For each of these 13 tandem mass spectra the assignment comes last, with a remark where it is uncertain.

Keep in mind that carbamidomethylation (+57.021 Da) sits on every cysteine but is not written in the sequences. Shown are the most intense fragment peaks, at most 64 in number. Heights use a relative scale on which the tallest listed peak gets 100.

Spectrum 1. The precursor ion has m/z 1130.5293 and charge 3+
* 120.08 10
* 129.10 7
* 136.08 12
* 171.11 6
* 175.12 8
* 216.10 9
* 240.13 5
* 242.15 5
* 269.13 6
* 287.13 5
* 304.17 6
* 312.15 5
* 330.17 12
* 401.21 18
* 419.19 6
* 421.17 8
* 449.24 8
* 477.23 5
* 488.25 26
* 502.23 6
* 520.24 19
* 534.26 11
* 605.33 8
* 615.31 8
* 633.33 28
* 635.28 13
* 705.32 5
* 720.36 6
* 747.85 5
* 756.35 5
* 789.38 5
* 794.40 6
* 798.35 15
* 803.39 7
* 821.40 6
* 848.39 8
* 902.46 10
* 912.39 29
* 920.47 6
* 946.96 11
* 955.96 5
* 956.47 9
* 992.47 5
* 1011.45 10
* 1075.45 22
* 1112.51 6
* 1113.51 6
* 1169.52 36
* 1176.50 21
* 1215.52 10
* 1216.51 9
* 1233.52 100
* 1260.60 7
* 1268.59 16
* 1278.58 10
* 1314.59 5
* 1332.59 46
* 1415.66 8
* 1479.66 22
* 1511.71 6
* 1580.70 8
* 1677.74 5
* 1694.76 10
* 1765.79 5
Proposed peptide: ITDFGVSTVM[+15.9949]TNTAGLANTFVGTYNYM[+15.9949]SPER (confidence 99%)
Molecular formula: C147H225N37O51S2
Error: +2.0 ppm
Organism: Arabidopsis thaliana
Fragment ions: 120.08 (Imm-F), 136.08 (Imm-Y), 171.11 (internal GL), 175.12 (y1), 216.10 (internal TN), 242.15 (internal AGL), 287.13 (y2-NH3), 304.17 (y2), 312.15 (b3-H2O), 330.17 (b3), 401.21 (y3), 419.19 (internal DFGV), 421.17 (internal TDFG), 449.24 (a4), 477.23 (b4), 488.25 (y4), 534.26 (b5), 605.33 (a6), 615.31 (b6-H2O), 633.33 (b6), 635.28 (y5), 720.36 (b7), 798.35 (y6), 803.39 (b8-H2O), 821.40 (b8), 848.39 (y7-CH4SO), 902.46 (b9-H2O), 912.39 (y7), 920.47 (b9), 1011.45 (y8-CH4SO), 1075.45 (y8), 1112.51 (y9-CH4SO), 1113.51 (y9-CH4SO M+1), 1169.52 (y10-CH4SO), 1176.50 (y9), 1215.52 (y10-H2O), 1216.51 (y10-H2O M+1), 1233.52 (y10), 1268.59 (y11-CH4SO), 1314.59 (y11-H2O), 1332.59 (y11), 1415.66 (y12-CH4SO), 1479.66 (y12), 1511.71 (b15), 1580.70 (y13), 1694.76 (y14), 1765.79 (y15)

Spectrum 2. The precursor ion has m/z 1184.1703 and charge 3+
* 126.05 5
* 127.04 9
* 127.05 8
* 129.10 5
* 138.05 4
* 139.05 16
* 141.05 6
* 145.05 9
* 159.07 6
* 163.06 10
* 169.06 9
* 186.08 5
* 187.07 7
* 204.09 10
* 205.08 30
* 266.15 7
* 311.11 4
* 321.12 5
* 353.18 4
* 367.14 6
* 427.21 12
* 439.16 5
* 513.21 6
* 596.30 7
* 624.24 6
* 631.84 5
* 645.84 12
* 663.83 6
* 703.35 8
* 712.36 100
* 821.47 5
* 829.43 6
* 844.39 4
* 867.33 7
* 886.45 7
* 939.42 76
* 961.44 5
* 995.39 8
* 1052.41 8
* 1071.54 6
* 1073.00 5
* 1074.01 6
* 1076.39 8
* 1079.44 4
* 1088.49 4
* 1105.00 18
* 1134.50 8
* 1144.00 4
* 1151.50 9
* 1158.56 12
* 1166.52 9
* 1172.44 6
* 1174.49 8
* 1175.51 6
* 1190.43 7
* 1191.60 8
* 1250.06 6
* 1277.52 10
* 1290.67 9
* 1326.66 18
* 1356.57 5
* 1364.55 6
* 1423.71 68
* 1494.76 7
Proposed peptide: no peptide assigned

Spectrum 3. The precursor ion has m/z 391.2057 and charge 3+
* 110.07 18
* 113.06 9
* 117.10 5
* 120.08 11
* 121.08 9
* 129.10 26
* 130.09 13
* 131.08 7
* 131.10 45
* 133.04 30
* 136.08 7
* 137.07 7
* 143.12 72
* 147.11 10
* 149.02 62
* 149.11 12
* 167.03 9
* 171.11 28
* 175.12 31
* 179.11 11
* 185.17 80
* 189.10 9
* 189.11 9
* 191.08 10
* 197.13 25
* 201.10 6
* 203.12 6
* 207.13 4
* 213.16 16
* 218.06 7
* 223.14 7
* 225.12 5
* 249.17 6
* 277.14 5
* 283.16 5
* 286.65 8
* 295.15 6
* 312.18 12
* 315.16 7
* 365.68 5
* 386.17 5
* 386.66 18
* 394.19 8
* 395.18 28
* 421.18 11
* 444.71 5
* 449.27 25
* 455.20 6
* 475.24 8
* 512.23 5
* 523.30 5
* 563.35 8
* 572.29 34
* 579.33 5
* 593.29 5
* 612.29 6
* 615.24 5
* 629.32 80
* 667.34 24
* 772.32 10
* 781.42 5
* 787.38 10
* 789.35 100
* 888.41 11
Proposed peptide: LVAVCGPYHR (confidence 99%)
Molecular formula: C52H82N16O13S
Error: -1.3 ppm
Fragment ions: 110.07 (Imm-H), 133.04 (Imm-C(cam)), 136.08 (Imm-Y), 143.12 (internal VA-CO), 171.11 (internal VA), 175.12 (y1), 185.17 (a2), 213.16 (b2), 218.06 (internal CG), 286.65 (y4++), 295.15 (y2-NH3), 312.18 (y2), 315.16 (y5++), 386.66 (y6-NH3++), 395.18 (y6++), 444.71 (y7++), 455.20 (internal GPYH), 475.24 (y3), 572.29 (y4), 612.29 (y5-NH3), 629.32 (y5), 772.32 (y6-NH3), 789.35 (y6), 888.41 (y7)

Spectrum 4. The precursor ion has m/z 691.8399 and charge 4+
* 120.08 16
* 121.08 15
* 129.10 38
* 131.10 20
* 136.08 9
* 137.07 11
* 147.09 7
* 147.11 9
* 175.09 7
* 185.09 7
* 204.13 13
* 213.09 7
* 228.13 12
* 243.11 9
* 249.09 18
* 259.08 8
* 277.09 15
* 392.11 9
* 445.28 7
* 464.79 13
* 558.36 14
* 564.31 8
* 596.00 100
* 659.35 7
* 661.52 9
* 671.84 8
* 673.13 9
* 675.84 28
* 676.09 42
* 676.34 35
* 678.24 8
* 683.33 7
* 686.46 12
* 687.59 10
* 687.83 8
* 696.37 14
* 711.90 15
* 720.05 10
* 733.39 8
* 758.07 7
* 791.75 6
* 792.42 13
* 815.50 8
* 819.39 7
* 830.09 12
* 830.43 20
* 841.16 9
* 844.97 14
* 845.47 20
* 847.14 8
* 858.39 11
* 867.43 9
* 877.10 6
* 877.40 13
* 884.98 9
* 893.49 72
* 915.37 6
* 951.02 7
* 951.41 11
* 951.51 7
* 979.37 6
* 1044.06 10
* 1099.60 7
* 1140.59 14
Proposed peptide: M[+15.9949]EDTNASVDPPKDGFTDLEKILQGK (confidence 99%)
Molecular formula: C118H190N30O44S
Error: +1.2 ppm
Organism: Arabidopsis thaliana
Fragment ions: 120.08 (Imm-F), 129.10 (y1-H2O), 147.11 (y1), 204.13 (y2), 213.09 (b2-CH4SO), 249.09 (a2), 259.08 (b2-H2O), 277.09 (b2), 392.11 (b3), 445.28 (y4), 464.79 (y8++), 558.36 (y5), 564.31 (y10-NH3++), 596.00 (y16+++), 675.84 (parent-CH4SO++++), 676.09 (parent-CH4SO++++ M+1), 676.34 (parent-CH4SO++++ M+2), 678.24 (b6), 686.46 (y6), 687.59 (parent-NH3++++), 687.83 (parent-NH3++++ M+1), 696.37 (y19+++), 720.05 (y20+++), 758.07 (y21+++), 791.75 (y22+++), 815.50 (y7), 830.09 (y23+++), 830.43 (y23+++ M+1), 844.97 (y15++), 845.47 (y15++ M+1), 884.98 (y16-NH3++), 893.49 (y16++), 915.37 (b9-CH4SO), 979.37 (b9), 1044.06 (y19++)

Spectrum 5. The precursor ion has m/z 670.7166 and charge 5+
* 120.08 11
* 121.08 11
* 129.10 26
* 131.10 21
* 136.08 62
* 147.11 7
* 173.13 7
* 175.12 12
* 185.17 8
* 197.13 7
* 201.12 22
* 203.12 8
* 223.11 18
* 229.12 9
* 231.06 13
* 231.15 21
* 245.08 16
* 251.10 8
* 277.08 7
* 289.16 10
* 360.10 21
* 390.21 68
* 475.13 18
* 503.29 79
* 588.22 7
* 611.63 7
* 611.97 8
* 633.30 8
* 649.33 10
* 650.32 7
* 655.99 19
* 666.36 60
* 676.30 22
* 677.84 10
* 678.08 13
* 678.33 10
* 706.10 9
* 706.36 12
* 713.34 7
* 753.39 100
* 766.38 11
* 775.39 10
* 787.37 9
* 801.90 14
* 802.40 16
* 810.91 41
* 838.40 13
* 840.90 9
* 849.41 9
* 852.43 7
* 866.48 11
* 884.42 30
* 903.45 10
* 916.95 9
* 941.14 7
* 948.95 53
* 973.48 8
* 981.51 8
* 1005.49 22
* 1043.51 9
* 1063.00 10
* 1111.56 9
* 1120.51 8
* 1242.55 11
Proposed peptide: KKDFETAIQHYSTAM[+15.9949]EIDDEDISYITNR (confidence 99%)
Molecular formula: C144H221N37O53S
Error: +0.3 ppm
Organism: Arabidopsis thaliana
Fragment ions: 120.08 (Imm-F), 129.10 (b2++), 136.08 (Imm-Y), 173.13 (internal IS-CO), 175.12 (y1), 201.12 (internal IS), 223.11 (internal YS-CO), 229.12 (internal ID), 231.06 (internal DD), 245.08 (internal DE), 251.10 (internal YS), 277.08 (internal M[+15.9949]E), 289.16 (y2), 360.10 (internal DDE), 390.21 (y3), 475.13 (internal DDED), 503.29 (y4), 649.33 (y5-NH3), 666.36 (y5), 753.39 (y6), 766.38 (b13-H2O++), 775.39 (b13++), 801.90 (b14-H2O++), 802.40 (b14-H2O++ M+1), 810.91 (b14++), 866.48 (y7), 884.42 (b15++), 948.95 (b16++), 981.51 (y8), 1005.49 (b17++), 1063.00 (b18++), 1120.51 (b19++), 1242.55 (b21++)

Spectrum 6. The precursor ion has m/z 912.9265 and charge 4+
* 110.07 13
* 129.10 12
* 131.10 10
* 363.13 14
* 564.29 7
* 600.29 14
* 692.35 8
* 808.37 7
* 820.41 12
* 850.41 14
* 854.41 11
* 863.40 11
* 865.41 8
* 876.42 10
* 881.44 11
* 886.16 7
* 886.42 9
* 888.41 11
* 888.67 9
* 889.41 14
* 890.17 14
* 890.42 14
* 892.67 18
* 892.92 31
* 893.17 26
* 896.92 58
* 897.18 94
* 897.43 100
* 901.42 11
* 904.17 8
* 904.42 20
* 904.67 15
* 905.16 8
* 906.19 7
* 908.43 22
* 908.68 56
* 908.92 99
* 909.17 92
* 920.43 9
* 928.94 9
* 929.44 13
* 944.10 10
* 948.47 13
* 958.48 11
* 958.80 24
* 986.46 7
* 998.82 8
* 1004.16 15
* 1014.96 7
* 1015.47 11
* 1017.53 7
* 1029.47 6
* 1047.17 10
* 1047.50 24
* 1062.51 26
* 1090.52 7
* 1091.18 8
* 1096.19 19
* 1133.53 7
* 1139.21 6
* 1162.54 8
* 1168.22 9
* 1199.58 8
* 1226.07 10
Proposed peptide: M[+15.9949]SQFEHLSNRFNLGDQLSSNQHNQQQFQNR (confidence 99%)
Molecular formula: C152H230N52O52S
Error: +2.6 ppm
Fragment ions: 110.07 (Imm-H), 363.13 (b3), 564.29 (y4), 600.29 (y9++), 692.35 (y5), 808.37 (y13++), 820.41 (y6), 854.41 (y28++++), 896.92 (parent-CH4SO++++), 897.18 (parent-CH4SO++++ M+1), 897.43 (parent-CH4SO++++ M+2), 908.43 (parent-H2O++++), 908.68 (parent-NH3++++), 908.92 (parent-NH3++++ M+1), 909.17 (parent-NH3++++ M+2), 920.43 (y15-NH3++), 928.94 (y15++), 929.44 (y15++ M+1), 948.47 (y7), 958.48 (y24+++), 958.80 (y24+++ M+1), 986.46 (y16++), 1004.16 (y25+++), 1014.96 (y17++), 1015.47 (y17++ M+1), 1047.17 (y26+++), 1047.50 (y26+++ M+1), 1062.51 (y8), 1096.19 (y27+++), 1199.58 (y9)

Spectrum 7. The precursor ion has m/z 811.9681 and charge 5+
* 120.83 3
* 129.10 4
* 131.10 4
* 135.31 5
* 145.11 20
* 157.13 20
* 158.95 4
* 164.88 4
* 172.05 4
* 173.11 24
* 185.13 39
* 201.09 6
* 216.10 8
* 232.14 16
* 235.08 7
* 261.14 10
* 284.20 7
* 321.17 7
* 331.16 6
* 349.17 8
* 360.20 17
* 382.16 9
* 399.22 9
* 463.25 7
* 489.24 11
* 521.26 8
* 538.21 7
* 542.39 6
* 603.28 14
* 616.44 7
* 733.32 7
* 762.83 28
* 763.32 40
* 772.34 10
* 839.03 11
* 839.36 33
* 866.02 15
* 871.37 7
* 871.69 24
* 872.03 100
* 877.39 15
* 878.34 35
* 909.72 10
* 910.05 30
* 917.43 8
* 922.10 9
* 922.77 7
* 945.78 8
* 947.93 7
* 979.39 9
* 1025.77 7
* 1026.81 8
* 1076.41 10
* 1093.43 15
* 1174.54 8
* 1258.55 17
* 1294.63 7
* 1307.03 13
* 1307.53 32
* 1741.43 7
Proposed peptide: unknown

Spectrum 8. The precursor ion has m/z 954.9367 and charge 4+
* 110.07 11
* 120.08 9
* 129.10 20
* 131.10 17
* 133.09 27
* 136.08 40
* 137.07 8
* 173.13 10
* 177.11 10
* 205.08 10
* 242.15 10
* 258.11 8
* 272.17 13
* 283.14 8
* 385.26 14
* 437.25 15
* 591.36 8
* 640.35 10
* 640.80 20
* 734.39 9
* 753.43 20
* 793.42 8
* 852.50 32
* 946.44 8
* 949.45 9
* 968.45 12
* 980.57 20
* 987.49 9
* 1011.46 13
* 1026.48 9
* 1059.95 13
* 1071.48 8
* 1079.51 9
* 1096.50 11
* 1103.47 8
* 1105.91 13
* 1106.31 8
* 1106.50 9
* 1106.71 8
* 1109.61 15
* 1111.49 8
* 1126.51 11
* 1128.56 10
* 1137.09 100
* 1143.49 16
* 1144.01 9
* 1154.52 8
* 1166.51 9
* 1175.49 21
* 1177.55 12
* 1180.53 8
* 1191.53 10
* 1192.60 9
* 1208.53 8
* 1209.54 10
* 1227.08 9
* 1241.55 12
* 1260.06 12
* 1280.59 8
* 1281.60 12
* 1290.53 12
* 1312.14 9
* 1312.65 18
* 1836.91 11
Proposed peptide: LLEHFLVQEQTEGSSPSRM[+15.9949]SPS[+79.9663]PSQSM[+15.9949]YADIPR (confidence 50%) or LLEHFLVQEQTEGSSPSRM[+15.9949]S[+79.9663]PSPSQSM[+15.9949]YADIPR (confidence 40%) or LLEHFLVQEQTEGSSPS[+79.9663]RM[+15.9949]SPSPSQSM[+15.9949]YADIPR (confidence 5%)
Organism: Arabidopsis thaliana
Fragment ions under the best match: 110.07 (Imm-H), 120.08 (Imm-F), 136.08 (Imm-Y), 258.11 (internal QE), 272.17 (y2), 385.26 (y3), 640.35 (b5), 640.80 (y11++), 734.39 (y6), 753.43 (b6), 852.50 (b7), 968.45 (y8), 980.57 (b8), 1059.95 (y18++), 1071.48 (y19-CH4SO++), 1079.51 (y9-NH3), 1096.50 (y9), 1103.47 (y19++), 1106.50 (b29+++), 1109.61 (b9), 1126.51 (y21-H3PO4++), 1128.56 (b20-NH3++), 1143.49 (y21-CH4SO++), 1144.01 (y21-CH4SO++ M+1), 1154.52 (y30+++), 1166.51 (y10-NH3), 1175.49 (y21++), 1241.55 (y23-H3PO4++), 1260.06 (b22-H2O++), 1280.59 (y11), 1281.60 (y11 M+1), 1290.53 (y23++), 1312.14 (b24-H3PO4++), 1312.65 (b24-H3PO4++ M+1)

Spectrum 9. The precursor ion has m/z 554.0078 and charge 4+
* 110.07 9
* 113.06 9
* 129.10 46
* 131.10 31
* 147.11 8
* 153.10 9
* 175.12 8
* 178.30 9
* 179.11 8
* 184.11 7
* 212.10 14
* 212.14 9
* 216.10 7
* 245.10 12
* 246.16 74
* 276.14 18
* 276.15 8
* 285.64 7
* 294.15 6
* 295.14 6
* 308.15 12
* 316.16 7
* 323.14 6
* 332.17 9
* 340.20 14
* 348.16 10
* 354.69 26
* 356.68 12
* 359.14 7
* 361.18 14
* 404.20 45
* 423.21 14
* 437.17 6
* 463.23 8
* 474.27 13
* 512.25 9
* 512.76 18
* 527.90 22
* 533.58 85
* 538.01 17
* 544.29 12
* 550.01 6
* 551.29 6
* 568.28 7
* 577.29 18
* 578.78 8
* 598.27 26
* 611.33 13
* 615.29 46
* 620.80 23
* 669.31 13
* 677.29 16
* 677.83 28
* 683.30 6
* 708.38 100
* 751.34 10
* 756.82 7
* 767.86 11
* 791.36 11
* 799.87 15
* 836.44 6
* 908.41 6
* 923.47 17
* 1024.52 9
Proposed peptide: M[+15.9949]KQPNPM[+15.9949]NSETSQPHLDAR (confidence 99%)
Molecular formula: C89H145N29O33S2
Error: +0.9 ppm
Organism: Arabidopsis thaliana
Fragment ions: 110.07 (Imm-H), 175.12 (y1), 184.11 (internal PN-CO), 212.10 (internal PN), 212.14 (b2-CH4SO), 216.10 (internal SQ), 245.10 (internal PM[+15.9949]), 246.16 (y2), 276.14 (b2), 308.15 (b5++), 340.20 (b3-CH4SO), 348.16 (b6-NH3++), 354.69 (y6++), 356.68 (b6++), 359.14 (internal NPM[+15.9949]), 361.18 (y3), 404.20 (b3), 463.23 (internal PHLD), 474.27 (y4), 512.76 (y9++), 533.58 (y14+++), 538.01 (parent-CH4SO++++), 551.29 (b5-CH4SO), 568.28 (y10-H2O++), 577.29 (y10++), 598.27 (b5-NH3), 611.33 (y5), 615.29 (b5), 620.80 (y11++), 669.31 (y12-NH3++), 677.83 (y12++), 708.38 (y6), 751.34 (y13++), 767.86 (y14-CH4SO++), 791.36 (y14-NH3++), 799.87 (y14++), 836.44 (y7), 923.47 (y8), 1024.52 (y9)

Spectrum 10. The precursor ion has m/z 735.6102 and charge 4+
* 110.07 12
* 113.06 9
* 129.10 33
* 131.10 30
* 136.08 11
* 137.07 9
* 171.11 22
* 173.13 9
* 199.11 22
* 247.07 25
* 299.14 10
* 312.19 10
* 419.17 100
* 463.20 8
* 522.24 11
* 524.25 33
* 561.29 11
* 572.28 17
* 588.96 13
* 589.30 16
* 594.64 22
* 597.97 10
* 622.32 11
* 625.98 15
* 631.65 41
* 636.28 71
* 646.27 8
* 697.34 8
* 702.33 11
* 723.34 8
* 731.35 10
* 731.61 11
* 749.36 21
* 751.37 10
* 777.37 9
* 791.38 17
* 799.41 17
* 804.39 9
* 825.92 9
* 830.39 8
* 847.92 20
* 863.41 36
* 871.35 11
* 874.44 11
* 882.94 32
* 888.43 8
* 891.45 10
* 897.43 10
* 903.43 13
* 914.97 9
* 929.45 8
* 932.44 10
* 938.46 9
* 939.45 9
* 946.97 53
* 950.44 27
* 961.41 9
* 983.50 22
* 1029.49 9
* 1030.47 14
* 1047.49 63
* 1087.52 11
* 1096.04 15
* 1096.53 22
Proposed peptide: unknown

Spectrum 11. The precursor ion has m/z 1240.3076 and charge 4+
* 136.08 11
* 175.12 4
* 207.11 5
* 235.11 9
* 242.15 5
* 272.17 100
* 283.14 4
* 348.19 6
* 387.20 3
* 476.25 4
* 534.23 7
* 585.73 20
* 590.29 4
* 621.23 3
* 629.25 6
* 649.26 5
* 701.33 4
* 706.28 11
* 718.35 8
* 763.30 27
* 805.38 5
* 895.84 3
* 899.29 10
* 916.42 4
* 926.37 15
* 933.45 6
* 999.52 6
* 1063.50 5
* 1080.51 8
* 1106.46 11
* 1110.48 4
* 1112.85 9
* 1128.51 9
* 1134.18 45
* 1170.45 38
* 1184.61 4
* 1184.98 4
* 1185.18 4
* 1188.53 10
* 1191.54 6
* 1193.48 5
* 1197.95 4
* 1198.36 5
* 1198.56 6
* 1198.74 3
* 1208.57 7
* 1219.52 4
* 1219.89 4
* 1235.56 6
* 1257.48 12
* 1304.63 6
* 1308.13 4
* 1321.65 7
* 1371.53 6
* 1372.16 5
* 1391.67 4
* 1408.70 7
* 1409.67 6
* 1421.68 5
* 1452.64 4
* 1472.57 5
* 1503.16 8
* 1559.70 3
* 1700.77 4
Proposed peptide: SFLQNQSQFQLSPQQQQHQM[+15.9949]LAQVQAQGNM[+15.9949]TNSPM[+15.9949]YGGDM[+15.9949]DPR (confidence 99%)
Molecular formula: C205H317N63O73S4
Error: +2.0 ppm
Organism: Arabidopsis thaliana
Fragment ions: 136.08 (Imm-Y), 175.12 (y1), 207.11 (a2), 235.11 (b2), 242.15 (internal LQ), 272.17 (y2), 348.19 (b3), 387.20 (y3), 476.25 (b4), 534.23 (y4), 585.73 (y10++), 590.29 (b5), 629.25 (y11++), 649.26 (y5), 701.33 (b6-NH3), 706.28 (y6), 718.35 (b6), 763.30 (y7), 805.38 (b7), 895.84 (y16++), 916.42 (b8-NH3), 926.37 (y8), 933.45 (b8), 1080.51 (b9), 1106.46 (y10-CH4SO), 1170.45 (y10), 1191.54 (b10-NH3), 1193.48 (y11-CH4SO), 1208.57 (b10), 1257.48 (y11), 1304.63 (b11-NH3), 1321.65 (b11), 1371.53 (y12), 1472.57 (y13)

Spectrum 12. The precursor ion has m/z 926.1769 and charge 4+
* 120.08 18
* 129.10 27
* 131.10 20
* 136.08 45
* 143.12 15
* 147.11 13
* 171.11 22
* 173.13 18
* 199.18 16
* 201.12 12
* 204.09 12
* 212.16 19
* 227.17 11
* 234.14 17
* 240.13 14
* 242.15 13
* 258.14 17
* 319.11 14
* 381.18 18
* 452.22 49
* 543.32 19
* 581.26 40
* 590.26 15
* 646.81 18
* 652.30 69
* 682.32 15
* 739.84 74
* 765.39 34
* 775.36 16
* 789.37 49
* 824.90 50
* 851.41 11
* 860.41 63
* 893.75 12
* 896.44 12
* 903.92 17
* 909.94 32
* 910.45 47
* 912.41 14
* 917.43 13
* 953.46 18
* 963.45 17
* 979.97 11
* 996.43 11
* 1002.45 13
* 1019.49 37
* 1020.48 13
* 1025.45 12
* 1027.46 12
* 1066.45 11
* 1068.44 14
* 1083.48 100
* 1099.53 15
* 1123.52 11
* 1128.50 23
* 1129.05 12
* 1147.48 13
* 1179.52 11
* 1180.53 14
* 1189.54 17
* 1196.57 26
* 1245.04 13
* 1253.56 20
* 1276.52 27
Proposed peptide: KM[+15.9949]SKEVEDSELADVAAVSAGNNDEIGNM[+15.9949]IAEAM[+15.9949]SK (confidence 99%)
Molecular formula: C149H249N41O62S3
Error: +0.8 ppm
Organism: Arabidopsis thaliana
Fragment ions: 129.10 (y1-H2O), 143.12 (internal VA-CO), 147.11 (y1), 171.11 (internal VA), 234.14 (y2), 240.13 (internal KE-H2O), 242.15 (internal VAA), 258.14 (internal KE), 319.11 (internal GNM[+15.9949]), 381.18 (y3), 452.22 (y4), 581.26 (y5), 590.26 (b10++), 646.81 (b11++), 652.30 (y6), 682.32 (b12++), 739.84 (b13++), 765.39 (y7), 789.37 (b14++), 824.90 (b15++), 851.41 (b16-H2O++), 860.41 (b16++), 909.94 (b17++), 910.45 (b17++ M+1), 912.41 (y8), 953.46 (b18++), 963.45 (b8), 979.97 (b19-H2O++), 1019.49 (y10-CH4SO), 1020.48 (y10-CH4SO M+1), 1027.46 (y20++), 1066.45 (y10-NH3), 1083.48 (y10), 1179.52 (b10), 1180.53 (b23-NH3++), 1196.57 (y11), 1245.04 (b24-NH3++), 1253.56 (b24++)

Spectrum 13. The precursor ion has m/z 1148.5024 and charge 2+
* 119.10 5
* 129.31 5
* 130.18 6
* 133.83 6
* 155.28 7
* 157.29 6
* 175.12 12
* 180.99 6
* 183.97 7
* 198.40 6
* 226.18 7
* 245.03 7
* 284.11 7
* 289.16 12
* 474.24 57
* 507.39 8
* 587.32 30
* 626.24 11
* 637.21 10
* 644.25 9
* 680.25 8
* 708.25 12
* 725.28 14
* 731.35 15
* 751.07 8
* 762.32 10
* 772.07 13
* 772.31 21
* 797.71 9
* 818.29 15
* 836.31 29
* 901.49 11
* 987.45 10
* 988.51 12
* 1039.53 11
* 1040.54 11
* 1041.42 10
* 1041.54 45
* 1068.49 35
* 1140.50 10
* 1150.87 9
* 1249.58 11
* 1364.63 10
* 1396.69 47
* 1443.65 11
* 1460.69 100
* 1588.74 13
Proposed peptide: none found

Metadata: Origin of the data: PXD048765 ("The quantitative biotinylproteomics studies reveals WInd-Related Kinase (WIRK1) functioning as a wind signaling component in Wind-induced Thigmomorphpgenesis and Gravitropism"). The sample derives from Arabidopsis thaliana. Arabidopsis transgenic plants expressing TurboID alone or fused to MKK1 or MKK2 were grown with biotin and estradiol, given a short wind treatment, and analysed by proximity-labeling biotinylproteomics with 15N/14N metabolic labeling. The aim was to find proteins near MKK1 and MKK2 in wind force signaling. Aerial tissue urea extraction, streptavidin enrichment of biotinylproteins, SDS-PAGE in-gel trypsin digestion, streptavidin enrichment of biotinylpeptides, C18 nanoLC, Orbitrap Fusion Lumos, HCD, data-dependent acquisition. Tandem mass spectra were obtained on Orbitrap Fusion Lumos.